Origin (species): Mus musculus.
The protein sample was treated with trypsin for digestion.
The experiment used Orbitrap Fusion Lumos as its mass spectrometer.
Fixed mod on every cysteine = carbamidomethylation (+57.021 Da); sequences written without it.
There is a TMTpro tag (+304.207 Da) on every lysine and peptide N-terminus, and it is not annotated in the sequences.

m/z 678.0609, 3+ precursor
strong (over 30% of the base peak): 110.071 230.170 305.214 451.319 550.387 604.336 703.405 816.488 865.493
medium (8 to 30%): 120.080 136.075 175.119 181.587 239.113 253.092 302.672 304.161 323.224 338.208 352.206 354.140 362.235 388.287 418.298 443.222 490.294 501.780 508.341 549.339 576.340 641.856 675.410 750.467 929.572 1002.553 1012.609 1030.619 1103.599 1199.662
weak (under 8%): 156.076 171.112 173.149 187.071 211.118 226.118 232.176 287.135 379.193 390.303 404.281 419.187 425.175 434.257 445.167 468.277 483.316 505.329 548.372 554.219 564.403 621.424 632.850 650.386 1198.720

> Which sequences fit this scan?
- GQNVLLTHDAEVK: 0.99

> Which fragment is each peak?
y1+ at 451.319, y2+ at 550.387, y4+ at 750.467, y5+ at 865.493, y6+ at 1002.553, y6++ at 501.780, y7+ at 1103.599, b1+ at 362.235, b2+ at 490.294, b3+ at 604.336, b4+ at 703.405, b5+ at 816.488, b6+ at 929.572, b7+ at 1030.619, b9++ at 641.856, y8-NH3+ at 1199.662, b7-H2O+ at 1012.609, b9-H2O++ at 632.850, a3+ at 576.340, a4+ at 675.410, int. DA at 187.071, int. TH-CO at 211.118, int. TH at 239.113, int. HD at 253.092, int. THD at 354.140, int. THDA at 425.175, immonium H at 110.071, cleaved tag at 305.214

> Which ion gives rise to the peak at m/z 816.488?
m/z 816.488: b5+, the first 5 residues (GQNVL), charge 1+.

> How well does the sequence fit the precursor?
A theoretical m/z of 678.0609 puts the error at -0.1 ppm.

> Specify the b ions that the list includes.
b1, b2, b3, b4, b5, b6, b7 and b9.

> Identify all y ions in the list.
y1, y2, y4, y5, y6 and y7.